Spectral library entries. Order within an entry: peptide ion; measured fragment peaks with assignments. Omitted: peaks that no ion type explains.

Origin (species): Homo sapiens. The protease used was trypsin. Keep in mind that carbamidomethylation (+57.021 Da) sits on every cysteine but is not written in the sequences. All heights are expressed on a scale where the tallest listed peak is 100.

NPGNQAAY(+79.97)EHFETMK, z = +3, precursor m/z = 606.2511
379.203 4 y3
396.690 3 y6(2+)
508.244 2 y4
653.762 15 y10(2+)
655.311 9 y5
792.368 5 y6
921.415 5 y7
1164.441 20 y8
1235.481 31 y9
1416.552 15 y11-H2O
1434.579 8 y11
1548.617 10 y12
1588.616 5 y13-NH3
1605.646 18 y13
1685.668 7 y14-NH3
1702.696 100 y14
1816.742 30 p
Estimated confidence: 0.99